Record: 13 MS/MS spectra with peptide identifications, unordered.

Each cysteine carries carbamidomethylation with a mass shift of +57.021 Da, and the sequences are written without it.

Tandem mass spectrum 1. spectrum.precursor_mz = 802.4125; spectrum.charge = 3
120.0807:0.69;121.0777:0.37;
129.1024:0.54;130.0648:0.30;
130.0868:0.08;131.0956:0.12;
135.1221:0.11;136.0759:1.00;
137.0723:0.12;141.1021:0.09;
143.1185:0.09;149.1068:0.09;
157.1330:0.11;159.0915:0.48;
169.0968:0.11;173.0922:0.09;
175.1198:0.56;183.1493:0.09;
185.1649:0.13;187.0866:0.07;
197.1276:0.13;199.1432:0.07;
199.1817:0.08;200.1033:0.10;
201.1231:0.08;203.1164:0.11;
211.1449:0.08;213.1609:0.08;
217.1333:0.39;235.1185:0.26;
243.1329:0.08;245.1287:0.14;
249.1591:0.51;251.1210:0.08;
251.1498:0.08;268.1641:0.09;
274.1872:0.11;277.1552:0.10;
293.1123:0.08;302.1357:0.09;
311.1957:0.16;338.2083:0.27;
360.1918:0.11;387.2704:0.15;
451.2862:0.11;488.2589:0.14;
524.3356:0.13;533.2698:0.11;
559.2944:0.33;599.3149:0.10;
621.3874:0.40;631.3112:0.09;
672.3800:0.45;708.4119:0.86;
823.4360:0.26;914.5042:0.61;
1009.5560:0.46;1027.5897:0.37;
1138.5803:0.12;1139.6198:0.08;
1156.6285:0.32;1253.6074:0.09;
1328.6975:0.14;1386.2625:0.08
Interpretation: [Gln->pyro-Glu]-QLLIAPFKEEDEWDSPHIVR (very high, 99%)
Formula: C111H165N27O33; Monoisotopic mass: 2404.2063 Da; Share of listed intensity explained: 33%; Observed mass: 2404.216 Da
Ions assigned:
- y(1), 175.1198
- y(2), 274.1872
- y(3), 387.2704
- y(4), 524.3356
- y(5), 621.3874
- y(5)(2+), 311.1957
- y(6), 708.4119
- y(7), 823.4360
- y(9), 1138.5803
- y(10), 1253.6074
- b(3), 338.2083
- b(4), 451.2862
- a(2), 197.1276
- PFKEE internal, 631.3112
- immonium F, 120.0807
- immonium W, 159.0915

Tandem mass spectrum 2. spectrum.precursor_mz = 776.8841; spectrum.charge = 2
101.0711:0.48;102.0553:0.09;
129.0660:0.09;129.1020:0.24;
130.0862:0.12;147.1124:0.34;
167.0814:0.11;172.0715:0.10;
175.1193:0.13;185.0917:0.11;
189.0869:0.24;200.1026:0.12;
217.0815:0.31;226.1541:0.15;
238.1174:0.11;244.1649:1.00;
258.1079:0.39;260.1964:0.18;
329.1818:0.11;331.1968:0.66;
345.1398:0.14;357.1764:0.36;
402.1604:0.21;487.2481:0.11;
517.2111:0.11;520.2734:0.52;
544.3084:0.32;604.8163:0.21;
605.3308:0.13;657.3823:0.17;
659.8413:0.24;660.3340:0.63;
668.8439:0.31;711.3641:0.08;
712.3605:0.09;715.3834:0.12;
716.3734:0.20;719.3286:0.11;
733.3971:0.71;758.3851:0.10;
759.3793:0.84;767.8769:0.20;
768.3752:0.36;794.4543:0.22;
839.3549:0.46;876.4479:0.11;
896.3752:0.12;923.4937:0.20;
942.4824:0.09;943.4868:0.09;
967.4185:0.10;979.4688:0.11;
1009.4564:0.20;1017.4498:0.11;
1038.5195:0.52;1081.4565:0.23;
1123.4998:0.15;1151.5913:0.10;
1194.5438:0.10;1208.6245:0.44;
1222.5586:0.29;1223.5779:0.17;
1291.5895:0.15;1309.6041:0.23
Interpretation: SEQGLDEHINVSPK (very high, 99%)
Formula: C65H105N19O25; Monoisotopic mass: 1551.7529 Da; Share of listed intensity explained: 60%; Observed mass: 1551.754 Da
Ions assigned:
- y(1), 147.1124
- y(2), 244.1649
- y(3), 331.1968
- y(5), 544.3084
- y(7), 794.4543
- y(8), 923.4937
- y(9), 1038.5195
- y(11), 1208.6245
- y(11)(2+), 604.8163
- y(12)(2+), 668.8439
- b(2), 217.0815
- b(3), 345.1398
- b(4), 402.1604
- b(8), 896.3752
- b(9), 1009.4564
- b(10), 1123.4998
- b(11), 1222.5586
- b(12), 1309.6041
- y(1)-18, 129.1020
- y(1)-17, 130.0862
- y(2)-18, 226.1541
- y(12)-18(2+), 659.8413
- y(12)-17(2+), 660.3340
- b(12)-18, 1291.5895
- a(2), 189.0869
- precursor-18(2+), 767.8769
- precursor-17(2+), 768.3752
- SP-18 internal, 167.0814
- SP internal, 185.0917
- EQ internal, 258.1079
- immonium Q, 101.0711
- immonium E, 102.0553

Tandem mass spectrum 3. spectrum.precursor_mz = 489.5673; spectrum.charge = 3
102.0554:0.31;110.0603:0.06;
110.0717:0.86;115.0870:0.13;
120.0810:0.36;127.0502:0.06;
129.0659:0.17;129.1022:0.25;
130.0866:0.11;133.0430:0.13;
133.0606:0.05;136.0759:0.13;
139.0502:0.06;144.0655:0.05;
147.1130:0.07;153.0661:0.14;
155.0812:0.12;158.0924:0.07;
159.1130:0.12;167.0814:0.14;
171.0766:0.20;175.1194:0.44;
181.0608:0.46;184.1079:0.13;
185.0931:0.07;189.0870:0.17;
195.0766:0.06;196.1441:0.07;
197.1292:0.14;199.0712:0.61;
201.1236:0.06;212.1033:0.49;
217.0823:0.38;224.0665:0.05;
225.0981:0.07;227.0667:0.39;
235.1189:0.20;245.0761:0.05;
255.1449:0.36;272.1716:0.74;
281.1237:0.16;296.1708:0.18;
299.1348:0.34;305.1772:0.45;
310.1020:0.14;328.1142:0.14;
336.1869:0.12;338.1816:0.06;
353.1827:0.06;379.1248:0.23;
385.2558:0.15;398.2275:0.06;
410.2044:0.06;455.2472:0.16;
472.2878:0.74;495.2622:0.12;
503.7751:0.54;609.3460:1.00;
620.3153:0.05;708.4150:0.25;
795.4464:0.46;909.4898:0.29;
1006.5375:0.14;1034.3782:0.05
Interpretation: EDTDPNSVHSIPR (very high, 99%)
Formula: C60H95N19O24; Monoisotopic mass: 1465.6797 Da; Share of listed intensity explained: 66%; Observed mass: 1465.680 Da
Ions assigned:
- y(1), 175.1194
- y(2), 272.1716
- y(3), 385.2558
- y(4), 472.2878
- y(5), 609.3460
- y(5)(2+), 305.1772
- y(6), 708.4150
- y(7), 795.4464
- y(7)(2+), 398.2275
- y(8), 909.4898
- y(8)(2+), 455.2472
- y(9), 1006.5375
- y(9)(2+), 503.7751
- b(2), 245.0761
- y(1)-17, 158.0924
- y(2)-17, 255.1449
- y(5)-18(2+), 296.1708
- y(9)-17(2+), 495.2622
- b(2)-18, 227.0667
- b(3)-18, 328.1142
- a(1), 102.0554
- a(2), 217.0823
- PN-28 internal, 184.1079
- SI internal, 201.1236
- PN internal, 212.1033
- HS internal, 225.0981
- PNS-18 internal, 281.1237
- PNS internal, 299.1348
- HSI internal, 338.1816
- immonium H, 110.0717

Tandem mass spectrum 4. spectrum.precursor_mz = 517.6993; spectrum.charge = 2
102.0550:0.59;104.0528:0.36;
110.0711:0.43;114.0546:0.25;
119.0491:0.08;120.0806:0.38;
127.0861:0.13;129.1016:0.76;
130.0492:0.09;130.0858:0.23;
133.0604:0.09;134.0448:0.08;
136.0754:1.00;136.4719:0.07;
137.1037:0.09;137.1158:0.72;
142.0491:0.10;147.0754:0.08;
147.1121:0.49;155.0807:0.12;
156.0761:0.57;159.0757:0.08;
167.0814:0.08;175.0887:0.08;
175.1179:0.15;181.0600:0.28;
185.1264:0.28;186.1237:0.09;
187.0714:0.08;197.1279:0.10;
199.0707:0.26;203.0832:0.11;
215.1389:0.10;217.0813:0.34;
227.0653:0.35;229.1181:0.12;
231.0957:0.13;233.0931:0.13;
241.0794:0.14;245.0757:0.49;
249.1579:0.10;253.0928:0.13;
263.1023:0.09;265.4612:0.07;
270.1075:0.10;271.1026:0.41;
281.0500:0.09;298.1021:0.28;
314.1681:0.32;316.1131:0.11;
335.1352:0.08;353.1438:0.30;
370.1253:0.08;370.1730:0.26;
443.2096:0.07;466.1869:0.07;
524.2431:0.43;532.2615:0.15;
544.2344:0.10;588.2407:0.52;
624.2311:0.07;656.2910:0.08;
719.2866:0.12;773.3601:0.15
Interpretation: EDAMAM[Oxidation]VDH (very high, 98%)
Formula: C40H63N11O17S2; Monoisotopic mass: 1033.3845 Da; Share of listed intensity explained: 38%; Observed mass: 1033.384 Da
Ions assigned:
- y(1), 156.0761
- y(2), 271.1026
- y(3), 370.1730
- y(5), 588.2407
- y(6), 719.2866
- b(2), 245.0757
- b(3), 316.1131
- y(2)-18, 253.0928
- y(5)-64, 524.2431
- b(2)-18, 227.0653
- b(3)-18, 298.1021
- a(1), 102.0550
- a(2), 217.0813
- immonium M, 104.0528
- immonium H, 110.0711

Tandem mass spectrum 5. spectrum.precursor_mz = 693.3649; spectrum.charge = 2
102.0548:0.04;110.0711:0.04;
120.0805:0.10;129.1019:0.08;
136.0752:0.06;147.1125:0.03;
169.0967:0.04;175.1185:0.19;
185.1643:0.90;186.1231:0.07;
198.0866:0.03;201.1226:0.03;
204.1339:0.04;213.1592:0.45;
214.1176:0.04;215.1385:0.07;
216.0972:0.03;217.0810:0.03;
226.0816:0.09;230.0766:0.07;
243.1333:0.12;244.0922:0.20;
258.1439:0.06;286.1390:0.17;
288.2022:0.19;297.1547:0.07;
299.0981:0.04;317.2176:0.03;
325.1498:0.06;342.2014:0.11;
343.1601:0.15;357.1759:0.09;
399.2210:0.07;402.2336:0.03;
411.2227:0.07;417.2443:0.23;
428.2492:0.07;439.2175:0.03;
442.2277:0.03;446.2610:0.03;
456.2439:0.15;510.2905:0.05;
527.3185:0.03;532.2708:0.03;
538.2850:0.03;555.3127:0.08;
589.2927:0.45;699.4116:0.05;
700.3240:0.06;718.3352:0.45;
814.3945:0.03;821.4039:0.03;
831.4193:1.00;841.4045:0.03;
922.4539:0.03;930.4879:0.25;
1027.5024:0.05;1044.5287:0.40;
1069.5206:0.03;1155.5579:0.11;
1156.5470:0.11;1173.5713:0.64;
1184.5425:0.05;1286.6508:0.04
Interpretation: VIENVLEGDELR (very high, 99%)
Formula: C59H100N16O22; Monoisotopic mass: 1384.7198 Da; Share of listed intensity explained: 84%; Observed mass: 1384.715 Da
Ions assigned:
- y(1), 175.1185
- y(2), 288.2022
- y(3), 417.2443
- y(4), 532.2708
- y(5), 589.2927
- y(6), 718.3352
- y(7), 831.4193
- y(8), 930.4879
- y(9), 1044.5287
- y(10), 1173.5713
- y(11), 1286.6508
- b(2), 213.1592
- b(3), 342.2014
- b(4), 456.2439
- b(5), 555.3127
- y(6)-18, 700.3240
- y(7)-17, 814.3945
- y(9)-17, 1027.5024
- y(10)-18, 1155.5579
- y(10)-17, 1156.5470
- b(4)-17, 439.2175
- b(5)-17, 538.2850
- a(2), 185.1643
- a(4), 428.2492
- a(5), 527.3185
- NV-28 internal, 186.1231
- NV internal, 214.1176
- IE-28 internal, 215.1385
- EN-28 internal, 216.0972
- EN-18 internal, 226.0816
- IE internal, 243.1333
- EN internal, 244.0922
- ENV-18 internal, 325.1498
- ENV internal, 343.1601
- IEN internal, 357.1759
- VLEG internal, 399.2210
- immonium E, 102.0548

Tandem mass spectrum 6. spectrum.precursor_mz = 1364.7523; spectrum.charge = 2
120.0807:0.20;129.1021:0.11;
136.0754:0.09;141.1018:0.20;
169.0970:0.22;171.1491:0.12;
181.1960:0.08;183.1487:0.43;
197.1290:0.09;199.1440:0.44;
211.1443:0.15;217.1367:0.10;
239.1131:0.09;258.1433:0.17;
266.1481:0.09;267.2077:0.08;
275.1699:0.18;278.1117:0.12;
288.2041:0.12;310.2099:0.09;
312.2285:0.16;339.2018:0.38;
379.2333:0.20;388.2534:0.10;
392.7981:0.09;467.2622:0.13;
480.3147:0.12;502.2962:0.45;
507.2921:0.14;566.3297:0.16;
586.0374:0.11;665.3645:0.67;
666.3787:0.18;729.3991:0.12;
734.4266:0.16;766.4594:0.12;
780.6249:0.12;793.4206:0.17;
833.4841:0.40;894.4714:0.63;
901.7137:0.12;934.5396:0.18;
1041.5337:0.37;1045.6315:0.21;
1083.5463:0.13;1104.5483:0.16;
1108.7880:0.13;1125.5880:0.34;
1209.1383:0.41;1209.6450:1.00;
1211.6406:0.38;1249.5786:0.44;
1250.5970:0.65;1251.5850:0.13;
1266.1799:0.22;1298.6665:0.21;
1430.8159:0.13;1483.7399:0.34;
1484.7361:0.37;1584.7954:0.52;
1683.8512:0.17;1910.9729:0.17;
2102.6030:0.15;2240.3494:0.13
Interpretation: VVIPAPIQQVVTGQSGLFTQYNIQK (very high, 99%)
Formula: C125H202N32O36; Monoisotopic mass: 2727.4960 Da; Share of listed intensity explained: 69%; Observed mass: 2727.490 Da
Ions assigned:
- y(2), 275.1699
- y(3), 388.2534
- y(4), 502.2962
- y(5), 665.3645
- y(6), 793.4206
- y(7), 894.4714
- y(8), 1041.5337
- y(10), 1211.6406
- y(11), 1298.6665
- y(13), 1483.7399
- y(14), 1584.7954
- y(15), 1683.8512
- y(17), 1910.9729
- y(22)(2+), 1209.1383
- b(2), 199.1440
- b(3), 312.2285
- b(5), 480.3147
- b(10), 1045.6315
- b(14), 1430.8159
- y(1)-18, 129.1021
- y(2)-17, 258.1433
- a(2), 171.1491
- PA-28 internal, 141.1018
- PA internal, 169.0970
- IP-28 internal, 183.1487
- IP internal, 211.1443
- PAP internal, 266.1481
- YN internal, 278.1117
- VIP internal, 310.2099
- PIQ internal, 339.2018
- IPAP internal, 379.2333
- PIQQ internal, 467.2622
- PAPIQ internal, 507.2921
- PIQQV internal, 566.3297
- immonium F, 120.0807
- immonium Y, 136.0754
- y(22)(2+) isotope, 1209.6450
- y(13) isotope, 1484.7361

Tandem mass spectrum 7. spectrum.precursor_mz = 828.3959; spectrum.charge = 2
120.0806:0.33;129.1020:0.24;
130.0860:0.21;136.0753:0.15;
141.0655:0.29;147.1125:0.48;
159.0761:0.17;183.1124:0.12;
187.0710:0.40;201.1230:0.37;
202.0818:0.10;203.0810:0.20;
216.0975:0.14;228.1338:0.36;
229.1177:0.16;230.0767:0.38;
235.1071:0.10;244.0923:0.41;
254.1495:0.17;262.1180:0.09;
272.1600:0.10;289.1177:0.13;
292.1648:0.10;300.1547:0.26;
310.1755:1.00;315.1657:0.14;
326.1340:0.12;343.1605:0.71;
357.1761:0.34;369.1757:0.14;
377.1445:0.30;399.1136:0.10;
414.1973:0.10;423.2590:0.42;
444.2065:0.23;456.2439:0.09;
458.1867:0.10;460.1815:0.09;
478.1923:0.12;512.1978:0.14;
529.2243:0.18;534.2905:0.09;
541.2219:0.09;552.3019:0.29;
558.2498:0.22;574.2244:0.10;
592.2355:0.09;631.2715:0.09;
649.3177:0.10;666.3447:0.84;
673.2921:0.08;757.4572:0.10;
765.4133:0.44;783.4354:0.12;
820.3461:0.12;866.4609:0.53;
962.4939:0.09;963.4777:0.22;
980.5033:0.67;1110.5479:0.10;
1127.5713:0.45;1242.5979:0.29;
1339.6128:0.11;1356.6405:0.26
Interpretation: ADINDFNTVNEIYK (very high, 99%)
Formula: C73H110N18O26; Monoisotopic mass: 1654.7839 Da; Share of listed intensity explained: 85%; Observed mass: 1654.777 Da
Ions assigned:
- y(1), 147.1125
- y(2), 310.1755
- y(3), 423.2590
- y(4), 552.3019
- y(5), 666.3447
- y(6), 765.4133
- y(7), 866.4609
- y(8), 980.5033
- y(9), 1127.5713
- y(10), 1242.5979
- y(11), 1356.6405
- b(2), 187.0710
- b(3), 300.1547
- b(4), 414.1973
- b(5), 529.2243
- y(1)-18, 129.1020
- y(1)-17, 130.0860
- y(2)-18, 292.1648
- y(4)-18, 534.2905
- y(5)-17, 649.3177
- y(8)-18, 962.4939
- y(8)-17, 963.4777
- y(9)-17, 1110.5479
- y(11)-17, 1339.6128
- b(5)-17, 512.1978
- a(2), 159.0761
- a(3), 272.1600
- TV-18 internal, 183.1124
- TV internal, 201.1230
- ND-28 internal, 202.0818
- NT internal, 216.0975
- IN internal, 228.1338
- DI internal, 229.1177
- ND internal, 230.0767
- NE internal, 244.0923
- FN internal, 262.1180
- NTV internal, 315.1657
- DIN internal, 343.1605
- NEI internal, 357.1761
- NDF internal, 377.1445
- TVNE internal, 444.2065
- VNEI internal, 456.2439
- DIND internal, 458.1867
- DFNT internal, 478.1923
- immonium F, 120.0806
- immonium Y, 136.0753

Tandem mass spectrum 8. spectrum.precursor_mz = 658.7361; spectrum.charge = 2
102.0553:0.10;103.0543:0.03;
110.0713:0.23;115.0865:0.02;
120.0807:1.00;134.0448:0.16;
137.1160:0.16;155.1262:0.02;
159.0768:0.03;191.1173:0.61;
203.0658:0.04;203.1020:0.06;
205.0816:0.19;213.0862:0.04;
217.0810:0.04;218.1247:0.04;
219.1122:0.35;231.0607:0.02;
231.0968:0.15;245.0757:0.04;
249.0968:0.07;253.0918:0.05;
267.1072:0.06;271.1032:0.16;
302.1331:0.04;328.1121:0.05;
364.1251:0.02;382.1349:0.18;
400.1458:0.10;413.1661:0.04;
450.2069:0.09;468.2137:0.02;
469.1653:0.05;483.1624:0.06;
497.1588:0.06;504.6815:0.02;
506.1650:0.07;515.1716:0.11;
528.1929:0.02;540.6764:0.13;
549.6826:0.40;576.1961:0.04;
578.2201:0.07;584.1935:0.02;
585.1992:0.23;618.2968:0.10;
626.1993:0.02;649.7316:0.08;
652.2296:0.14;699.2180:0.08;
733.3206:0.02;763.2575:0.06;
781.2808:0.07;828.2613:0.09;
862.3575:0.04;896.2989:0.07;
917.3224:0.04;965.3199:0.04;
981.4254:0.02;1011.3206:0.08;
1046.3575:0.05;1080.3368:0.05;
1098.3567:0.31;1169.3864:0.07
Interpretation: FASDDEHDEHD (very high, 99%)
Formula: C53H69N15O25; Monoisotopic mass: 1315.4589 Da; Share of listed intensity explained: 76%; Observed mass: 1315.458 Da
Ions assigned:
- y(1), 134.0448
- y(2), 271.1032
- y(3), 400.1458
- y(4), 515.1716
- y(5), 652.2296
- y(6), 781.2808
- y(7), 896.2989
- y(8), 1011.3206
- y(8)(2+), 506.1650
- y(9), 1098.3567
- y(9)(2+), 549.6826
- y(10), 1169.3864
- y(10)(2+), 585.1992
- b(2), 219.1122
- b(8), 917.3224
- b(9), 1046.3575
- y(2)-18, 253.0918
- y(3)-18, 382.1349
- y(4)-18, 497.1588
- y(6)-18, 763.2575
- y(9)-18, 1080.3368
- y(9)-18(2+), 540.6764
- y(10)-18(2+), 576.1961
- a(2), 191.1173
- precursor-18(2+), 649.7316
- AS internal, 159.0768
- SD internal, 203.0658
- DE-28 internal, 217.0810
- DD internal, 231.0607
- DE internal, 245.0757
- EH-18 internal, 249.0968
- EH internal, 267.1072
- immonium E, 102.0553
- immonium H, 110.0713
- immonium F, 120.0807

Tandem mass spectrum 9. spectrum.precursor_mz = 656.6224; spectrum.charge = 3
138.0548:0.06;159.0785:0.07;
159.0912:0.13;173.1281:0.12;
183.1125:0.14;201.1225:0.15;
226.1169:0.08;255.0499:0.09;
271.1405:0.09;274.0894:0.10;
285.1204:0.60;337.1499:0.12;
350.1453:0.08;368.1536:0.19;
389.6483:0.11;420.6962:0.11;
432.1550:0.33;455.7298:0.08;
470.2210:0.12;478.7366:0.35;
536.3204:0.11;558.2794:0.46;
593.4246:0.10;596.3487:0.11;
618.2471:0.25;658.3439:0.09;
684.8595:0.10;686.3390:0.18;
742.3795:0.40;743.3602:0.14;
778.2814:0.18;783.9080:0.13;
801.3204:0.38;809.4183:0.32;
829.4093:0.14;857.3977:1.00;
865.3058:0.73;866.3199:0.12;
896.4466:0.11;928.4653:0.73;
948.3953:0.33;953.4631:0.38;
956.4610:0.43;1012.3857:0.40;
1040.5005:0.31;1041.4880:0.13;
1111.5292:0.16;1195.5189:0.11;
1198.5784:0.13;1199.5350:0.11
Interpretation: SRWQQGNVFSCSVM[Oxidation]HE (very high, 99%)
Formula: C82H122N26O27S2; Monoisotopic mass: 1966.8414 Da; Share of listed intensity explained: 56%; Observed mass: 1966.845 Da
Ions assigned:
- y(2), 285.1204
- y(3), 432.1550
- y(5), 618.2471
- y(6), 778.2814
- y(6)(2+), 389.6483
- y(7), 865.3058
- y(8), 1012.3857
- b(4), 558.2794
- b(5), 686.3390
- b(6), 743.3602
- b(7), 857.3977
- b(8), 956.4610
- b(8)(2+), 478.7366
- y(3)-64, 368.1536
- y(7)-64, 801.3204
- b(7)-17(2+), 420.6962
- b(8)-17(2+), 470.2210
- a(5), 658.3439
- a(7), 829.4093
- GNV internal, 271.1405
- immonium W, 159.0912

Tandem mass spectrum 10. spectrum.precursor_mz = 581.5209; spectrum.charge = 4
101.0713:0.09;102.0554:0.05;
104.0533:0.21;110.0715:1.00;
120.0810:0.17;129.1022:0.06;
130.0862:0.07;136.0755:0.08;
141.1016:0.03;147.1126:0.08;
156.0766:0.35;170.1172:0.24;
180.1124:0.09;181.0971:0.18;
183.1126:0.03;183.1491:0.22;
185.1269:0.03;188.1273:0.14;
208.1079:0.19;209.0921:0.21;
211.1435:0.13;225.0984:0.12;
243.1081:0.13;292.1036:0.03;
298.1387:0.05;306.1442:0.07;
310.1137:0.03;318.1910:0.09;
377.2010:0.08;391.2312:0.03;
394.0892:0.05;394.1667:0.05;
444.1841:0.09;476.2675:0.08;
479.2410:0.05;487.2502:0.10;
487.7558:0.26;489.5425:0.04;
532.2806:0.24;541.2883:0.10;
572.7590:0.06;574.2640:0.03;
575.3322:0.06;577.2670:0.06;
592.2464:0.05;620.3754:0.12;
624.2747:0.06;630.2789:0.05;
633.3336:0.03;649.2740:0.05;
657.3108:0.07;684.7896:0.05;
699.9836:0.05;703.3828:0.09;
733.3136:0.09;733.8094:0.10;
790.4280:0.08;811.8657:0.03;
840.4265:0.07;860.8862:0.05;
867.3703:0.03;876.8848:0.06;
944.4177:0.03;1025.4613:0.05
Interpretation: QPPLLGDHPAEYGGPHGGYHSH (high, 90%)
Formula: C104H143N31O31; Monoisotopic mass: 2322.0566 Da; Share of listed intensity explained: 50%; Observed mass: 2322.054 Da
Ions assigned:
- y(1), 156.0766
- y(2), 243.1081
- y(12)(2+), 649.2740
- y(13)(2+), 684.7896
- y(14)(2+), 733.3136
- y(17)(3+), 592.2464
- y(18)(2+), 944.4177
- y(20)(3+), 699.9836
- y(2)-18, 225.0984
- b(2)-18, 208.1079
- b(2)-17, 209.0921
- b(3)-17, 306.1442
- b(7)-18, 703.3828
- b(8)-18, 840.4265
- a(1), 101.0713
- precursor-17(4+), 577.2670
- PL-28 internal, 183.1491
- PL internal, 211.1435
- PAE internal, 298.1387
- GDH internal, 310.1137
- PLLGDH internal, 633.3336
- immonium E, 102.0554
- immonium H, 110.0715
- immonium Y, 136.0755
- y(14)(2+) isotope, 733.8094

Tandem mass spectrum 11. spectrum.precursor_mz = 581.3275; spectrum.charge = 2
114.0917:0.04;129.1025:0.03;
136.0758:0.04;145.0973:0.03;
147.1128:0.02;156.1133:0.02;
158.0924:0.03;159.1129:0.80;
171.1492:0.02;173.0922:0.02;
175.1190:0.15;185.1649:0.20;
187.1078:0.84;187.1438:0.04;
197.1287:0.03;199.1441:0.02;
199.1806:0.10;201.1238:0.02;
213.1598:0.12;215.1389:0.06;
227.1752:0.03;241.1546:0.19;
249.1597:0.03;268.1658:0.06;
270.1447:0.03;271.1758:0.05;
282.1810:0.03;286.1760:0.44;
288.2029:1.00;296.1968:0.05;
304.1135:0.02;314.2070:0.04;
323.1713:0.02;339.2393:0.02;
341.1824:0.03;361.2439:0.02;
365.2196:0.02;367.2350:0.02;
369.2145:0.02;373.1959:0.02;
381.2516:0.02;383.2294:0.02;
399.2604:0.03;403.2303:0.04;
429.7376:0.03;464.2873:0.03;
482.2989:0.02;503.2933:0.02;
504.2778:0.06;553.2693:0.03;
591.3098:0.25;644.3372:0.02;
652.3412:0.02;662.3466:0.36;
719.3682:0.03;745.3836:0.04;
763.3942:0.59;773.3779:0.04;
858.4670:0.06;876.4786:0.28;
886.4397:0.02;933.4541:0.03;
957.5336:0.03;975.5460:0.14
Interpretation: SVVLTASTDLR (very high, 99%)
Formula: C49H88N14O18; Monoisotopic mass: 1160.6401 Da; Share of listed intensity explained: 86%; Observed mass: 1160.640 Da
Ions assigned:
- y(1), 175.1190
- y(2), 288.2029
- y(3), 403.2303
- y(4), 504.2778
- y(5), 591.3098
- y(6), 662.3466
- y(7), 763.3942
- y(8), 876.4786
- y(9), 975.5460
- b(2), 187.1078
- b(3), 286.1760
- b(4), 399.2604
- y(1)-17, 158.0924
- y(2)-17, 271.1758
- y(6)-18, 644.3372
- y(7)-18, 745.3836
- y(7)-18(2+), 373.1959
- y(8)-18, 858.4670
- y(8)-18(2+), 429.7376
- y(9)-18, 957.5336
- b(3)-18, 268.1658
- b(4)-18, 381.2516
- b(5)-18, 482.2989
- a(2), 159.1129
- TA-28 internal, 145.0973
- VV-28 internal, 171.1492
- TA internal, 173.0922
- VL-28 internal, 185.1649
- LT-28 internal, 187.1438
- LT-18 internal, 197.1287
- VV internal, 199.1441
- VL internal, 213.1598
- LT internal, 215.1389
- VLT-18 internal, 296.1968
- STD internal, 304.1135
- VLT internal, 314.2070

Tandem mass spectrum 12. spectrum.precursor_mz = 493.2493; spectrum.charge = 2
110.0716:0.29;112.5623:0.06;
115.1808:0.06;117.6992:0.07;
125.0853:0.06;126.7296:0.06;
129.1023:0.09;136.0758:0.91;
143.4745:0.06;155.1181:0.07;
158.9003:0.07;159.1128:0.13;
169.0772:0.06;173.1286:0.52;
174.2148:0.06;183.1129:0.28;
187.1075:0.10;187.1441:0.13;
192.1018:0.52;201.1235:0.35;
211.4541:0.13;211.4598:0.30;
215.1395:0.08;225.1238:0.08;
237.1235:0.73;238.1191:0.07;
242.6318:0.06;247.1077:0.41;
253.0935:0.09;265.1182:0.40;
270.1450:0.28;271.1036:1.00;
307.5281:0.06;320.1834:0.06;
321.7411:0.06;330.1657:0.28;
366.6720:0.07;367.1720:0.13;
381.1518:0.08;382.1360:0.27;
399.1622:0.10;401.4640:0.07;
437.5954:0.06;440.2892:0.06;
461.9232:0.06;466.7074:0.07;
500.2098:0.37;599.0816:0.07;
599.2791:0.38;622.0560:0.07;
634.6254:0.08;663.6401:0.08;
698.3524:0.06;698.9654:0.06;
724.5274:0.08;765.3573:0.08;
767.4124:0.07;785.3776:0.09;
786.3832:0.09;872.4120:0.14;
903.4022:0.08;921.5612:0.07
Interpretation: LSSVVTQHD (very high, 99%)
Formula: C41H68N12O16; Monoisotopic mass: 984.4876 Da; Share of listed intensity explained: 42%; Observed mass: 984.484 Da
Ions assigned:
- y(2), 271.1036
- y(3), 399.1622
- y(4), 500.2098
- y(5), 599.2791
- y(6), 698.3524
- y(7), 785.3776
- y(8), 872.4120
- b(2), 201.1235
- y(2)-18, 253.0935
- y(3)-18, 381.1518
- y(3)-17, 382.1360
- b(2)-18, 183.1129
- b(3)-18, 270.1450
- a(2), 173.1286
- TQH internal, 367.1720
- immonium H, 110.0716
- y(7) isotope, 786.3832

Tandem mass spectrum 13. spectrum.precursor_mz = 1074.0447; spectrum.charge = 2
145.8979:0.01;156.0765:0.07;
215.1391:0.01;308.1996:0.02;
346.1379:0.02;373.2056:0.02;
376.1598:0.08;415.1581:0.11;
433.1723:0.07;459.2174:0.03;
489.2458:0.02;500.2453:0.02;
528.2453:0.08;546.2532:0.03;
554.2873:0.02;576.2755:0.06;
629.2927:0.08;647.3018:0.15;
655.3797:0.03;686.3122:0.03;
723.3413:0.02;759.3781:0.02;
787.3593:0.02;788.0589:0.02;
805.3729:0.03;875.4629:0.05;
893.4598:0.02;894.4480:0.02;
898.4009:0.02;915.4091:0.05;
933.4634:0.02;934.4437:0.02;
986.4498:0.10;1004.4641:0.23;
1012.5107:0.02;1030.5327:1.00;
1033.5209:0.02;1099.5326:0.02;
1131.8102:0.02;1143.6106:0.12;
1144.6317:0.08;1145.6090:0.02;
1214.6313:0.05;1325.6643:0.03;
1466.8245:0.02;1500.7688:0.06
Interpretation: [Gln->pyro-Glu]-QYASLTGTQALPPLFSLGYH (very high, 99%)
Formula: C101H147N23O29; Monoisotopic mass: 2146.0735 Da; Share of listed intensity explained: 83%; Observed mass: 2146.075 Da
Ions assigned:
- y(1), 156.0765
- y(3), 376.1598
- y(4), 489.2458
- y(5), 576.2755
- y(6), 723.3413
- y(9), 1030.5327
- y(10), 1143.6106
- y(14), 1500.7688
- b(3), 346.1379
- b(4), 433.1723
- b(5), 546.2532
- b(6), 647.3018
- b(8), 805.3729
- b(10), 1004.4641
- y(9)-18, 1012.5107
- b(4)-18, 415.1581
- b(5)-18, 528.2453
- b(6)-18, 629.2927
- b(7)-18, 686.3122
- b(8)-18, 787.3593
- b(9)-18, 915.4091
- b(10)-18, 986.4498
- b(11)-18, 1099.5326
- LT internal, 215.1391
- ASLT internal, 373.2056
- PPLFSL internal, 655.3797

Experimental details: Derived from Homo sapiens. The peptide ions were fragmented by HCD.